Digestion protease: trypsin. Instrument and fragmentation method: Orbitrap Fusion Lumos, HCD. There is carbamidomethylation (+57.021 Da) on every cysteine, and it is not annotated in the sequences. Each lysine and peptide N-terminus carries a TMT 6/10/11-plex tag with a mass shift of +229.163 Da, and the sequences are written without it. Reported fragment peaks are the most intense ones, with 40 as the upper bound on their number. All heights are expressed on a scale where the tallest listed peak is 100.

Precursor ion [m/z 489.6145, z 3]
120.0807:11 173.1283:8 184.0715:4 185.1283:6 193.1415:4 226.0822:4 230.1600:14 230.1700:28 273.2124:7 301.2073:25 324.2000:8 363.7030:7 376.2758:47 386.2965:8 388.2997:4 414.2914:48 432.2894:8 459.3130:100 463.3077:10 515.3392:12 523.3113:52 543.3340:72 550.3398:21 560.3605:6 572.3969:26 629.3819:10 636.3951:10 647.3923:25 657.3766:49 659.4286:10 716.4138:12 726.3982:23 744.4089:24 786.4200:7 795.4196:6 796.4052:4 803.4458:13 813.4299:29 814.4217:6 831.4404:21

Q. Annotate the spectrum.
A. 376.28 [y1] | 523.31 [y2] | 636.40 [y3] | 301.21 [b1] | 414.29 [b2] | 543.33 [b3] | 657.38 [b4] | 744.41 [b5] | 831.44 [b6] | 459.31 [y2-CH4SO] | 572.40 [y3-CH4SO] | 659.43 [y4-CH4SO] | 726.40 [b5-H2O] | 813.43 [b6-H2O] | 814.42 [b6-NH3] | 273.21 [a1] | 386.30 [a2] | 515.34 [a3] | 629.38 [a4] | 716.41 [a5] | 803.45 [a6] | 230.17 [tag ion]

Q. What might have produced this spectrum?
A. ALENSSIM(ox)K, probability 99%

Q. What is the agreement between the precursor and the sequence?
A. The m/z calculates to 489.6145, so the error is 0.0 ppm.

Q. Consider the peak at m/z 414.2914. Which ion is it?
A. m/z 414.2914 represents b2, namely the first 2 residues (AL), charge 1+.

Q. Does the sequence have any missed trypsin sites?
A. No, none.